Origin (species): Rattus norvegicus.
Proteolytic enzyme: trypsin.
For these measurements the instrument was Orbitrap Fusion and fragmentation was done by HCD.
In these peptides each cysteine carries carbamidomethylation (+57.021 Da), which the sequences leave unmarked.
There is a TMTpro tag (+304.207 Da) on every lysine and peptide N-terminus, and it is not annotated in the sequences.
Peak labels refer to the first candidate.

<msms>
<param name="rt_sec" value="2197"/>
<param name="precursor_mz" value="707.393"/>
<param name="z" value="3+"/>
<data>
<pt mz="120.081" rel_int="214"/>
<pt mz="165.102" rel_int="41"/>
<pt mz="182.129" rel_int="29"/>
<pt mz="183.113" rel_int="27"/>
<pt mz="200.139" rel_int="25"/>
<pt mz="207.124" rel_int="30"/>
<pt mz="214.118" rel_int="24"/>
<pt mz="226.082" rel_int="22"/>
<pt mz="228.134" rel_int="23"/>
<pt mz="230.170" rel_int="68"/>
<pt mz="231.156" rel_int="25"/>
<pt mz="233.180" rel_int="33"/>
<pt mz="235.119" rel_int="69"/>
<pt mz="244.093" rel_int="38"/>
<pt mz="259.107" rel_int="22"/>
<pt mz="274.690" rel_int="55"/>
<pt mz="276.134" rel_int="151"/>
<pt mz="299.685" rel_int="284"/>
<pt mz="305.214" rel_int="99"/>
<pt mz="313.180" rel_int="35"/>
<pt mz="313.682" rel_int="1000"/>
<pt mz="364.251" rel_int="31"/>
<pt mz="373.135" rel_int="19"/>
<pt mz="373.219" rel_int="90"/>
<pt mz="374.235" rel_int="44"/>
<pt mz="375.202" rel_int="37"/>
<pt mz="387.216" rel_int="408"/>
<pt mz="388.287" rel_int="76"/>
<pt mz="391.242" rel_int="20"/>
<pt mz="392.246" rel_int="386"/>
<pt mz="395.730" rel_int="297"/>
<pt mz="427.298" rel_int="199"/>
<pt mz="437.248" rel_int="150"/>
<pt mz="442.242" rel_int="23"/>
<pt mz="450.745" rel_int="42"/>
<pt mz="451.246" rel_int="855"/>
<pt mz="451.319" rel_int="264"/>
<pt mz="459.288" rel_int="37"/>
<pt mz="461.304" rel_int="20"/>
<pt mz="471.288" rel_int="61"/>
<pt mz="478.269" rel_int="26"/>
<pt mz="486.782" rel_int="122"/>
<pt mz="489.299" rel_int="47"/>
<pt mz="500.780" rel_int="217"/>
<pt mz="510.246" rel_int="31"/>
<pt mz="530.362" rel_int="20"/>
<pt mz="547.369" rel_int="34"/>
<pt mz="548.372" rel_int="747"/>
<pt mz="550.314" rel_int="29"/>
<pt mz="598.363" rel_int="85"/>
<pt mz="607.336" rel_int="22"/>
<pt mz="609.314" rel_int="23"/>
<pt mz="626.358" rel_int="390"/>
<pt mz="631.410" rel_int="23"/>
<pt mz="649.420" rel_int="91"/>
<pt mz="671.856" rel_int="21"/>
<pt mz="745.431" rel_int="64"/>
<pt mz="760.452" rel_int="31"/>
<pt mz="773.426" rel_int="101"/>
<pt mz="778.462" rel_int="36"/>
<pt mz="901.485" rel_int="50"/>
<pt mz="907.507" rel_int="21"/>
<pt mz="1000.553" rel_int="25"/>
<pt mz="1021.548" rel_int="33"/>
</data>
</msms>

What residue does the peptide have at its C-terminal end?
The residue is lysine (K).

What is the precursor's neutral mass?
Taking the proton mass 1.00728 off the m/z and then multiplying by 3 gives 2119.157 Da.

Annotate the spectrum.
  451.319 y1 +K
  548.372 y2 +P
  274.690 y2²⁺
  649.420 y3 +T
  778.462 y4 +E
  907.507 y5 +E
  1021.548 y6 +N
  392.246 b1 +S
  489.299 b2 +P
  626.358 b3 +H
  313.682 b3²⁺
  773.426 b4 +F
  387.216 b4²⁺
  901.485 b5 +Q
  451.246 b5²⁺
  1000.553 b6 +V
  500.780 b6²⁺
  550.314 b7²⁺ +V
  607.336 b8²⁺ +N
  671.856 b9²⁺ +E
  530.362 y2-H2O
  631.410 y3-H2O
  760.452 y4-H2O
  471.288 b2-H2O
  442.242 b5-H2O²⁺
  364.251 a1
  461.304 a2
  598.363 a3
  745.431 a4
  200.139 internal-QV-CO
  207.124 internal-PH-CO
  214.118 internal-VN
  226.082 internal-NE-H2O
  228.134 internal-QV
  235.119 internal-PH
  244.093 internal-NE
  276.134 internal-FQ
  373.135 internal-NEE
  375.202 internal-FQV
  510.246 internal-PHFQ
  609.314 internal-PHFQV
  120.081 immonium F
  305.214 intact tag

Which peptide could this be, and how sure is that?
SPHFQVVNEETPK
Reliability: firm